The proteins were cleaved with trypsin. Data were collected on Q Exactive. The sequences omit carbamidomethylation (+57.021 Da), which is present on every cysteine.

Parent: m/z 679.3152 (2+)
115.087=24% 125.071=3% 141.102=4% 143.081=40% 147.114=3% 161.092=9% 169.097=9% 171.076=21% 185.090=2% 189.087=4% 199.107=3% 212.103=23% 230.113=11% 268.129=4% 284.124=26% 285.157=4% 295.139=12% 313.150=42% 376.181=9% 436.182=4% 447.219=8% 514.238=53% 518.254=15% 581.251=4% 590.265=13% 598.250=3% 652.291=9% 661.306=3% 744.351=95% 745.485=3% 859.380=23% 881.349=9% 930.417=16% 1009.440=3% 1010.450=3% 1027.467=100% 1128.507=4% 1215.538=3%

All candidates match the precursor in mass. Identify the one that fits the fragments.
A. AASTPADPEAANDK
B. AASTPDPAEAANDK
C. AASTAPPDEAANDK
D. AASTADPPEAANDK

Pick A, AASTPADPEAANDK. The b and y ions that match come to 13 for A, 11 for B, 11 for C and 11 for D.

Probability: 99%
Explained peaks: a2 (115.087), b2-H2O (125.071), int. PA-CO (141.102), b2 (143.081), y1 (147.114), int. ST-CO (161.092), int. PA (169.097), int. ST-H2O (171.076), int. ST (189.087), int. TP (199.107), b3-H2O (212.103), b3 (230.113), int. PAD (284.124), b4-H2O (313.150), y3 (376.181), y4 (447.219), y10²⁺ (514.238), y5 (518.254), int. PEAAND (598.250), y7 (744.351), y8 (859.380), y9 (930.417), y10-H2O (1009.440), y10-NH3 (1010.450), y10 (1027.467), y11 (1128.507), y12 (1215.538)